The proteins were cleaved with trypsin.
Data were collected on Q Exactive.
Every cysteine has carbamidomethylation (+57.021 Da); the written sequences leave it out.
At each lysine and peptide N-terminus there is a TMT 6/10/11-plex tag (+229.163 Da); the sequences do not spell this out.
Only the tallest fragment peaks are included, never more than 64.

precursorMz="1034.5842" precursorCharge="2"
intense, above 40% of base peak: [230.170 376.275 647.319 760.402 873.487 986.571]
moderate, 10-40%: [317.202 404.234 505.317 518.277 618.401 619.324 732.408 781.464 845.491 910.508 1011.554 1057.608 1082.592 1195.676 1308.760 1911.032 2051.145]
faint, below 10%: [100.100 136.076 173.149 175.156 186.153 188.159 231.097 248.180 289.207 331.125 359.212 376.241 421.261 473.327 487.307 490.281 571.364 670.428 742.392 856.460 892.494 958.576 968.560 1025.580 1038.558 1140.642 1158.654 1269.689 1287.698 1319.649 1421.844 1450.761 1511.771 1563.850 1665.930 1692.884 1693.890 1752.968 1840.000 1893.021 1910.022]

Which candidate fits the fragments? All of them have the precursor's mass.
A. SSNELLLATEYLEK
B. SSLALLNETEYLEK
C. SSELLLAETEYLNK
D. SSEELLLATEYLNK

It's A: SSNELLLATEYLEK. Matches (b and y ions) = 23 for A, 14 for B, 4 for C and 4 for D.

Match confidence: 99%
Matched peaks: y1 = 376.275 | y2 = 505.317 | y3 = 618.401 | y4 = 781.464 | y5 = 910.508 | y6 = 1011.554 | y7 = 1082.592 | y8 = 1195.676 | y9 = 1308.760 | y10 = 1421.844 | b1 = 317.202 | b2 = 404.234 | b3 = 518.277 | b4 = 647.319 | b5 = 760.402 | b6 = 873.487 | b7 = 986.571 | b8 = 1057.608 | b9 = 1158.654 | b10 = 1287.698 | b11 = 1450.761 | b12 = 1563.850 | b13 = 1692.884 | y2-H2O = 487.307 | y5-H2O = 892.494 | b5-H2O = 742.392 | b6-NH3 = 856.460 | b7-H2O = 968.560 | b9-H2O = 1140.642 | b10-H2O = 1269.689 | a1 = 289.207 | a2 = 376.241 | a3 = 490.281 | a4 = 619.324 | a5 = 732.408 | a6 = 845.491 | a7 = 958.576 | parent-H2O 2+ = 1025.580 | int TE = 231.097 | int SNE = 331.125 | imm(Y) = 136.076 | whole tag = 230.170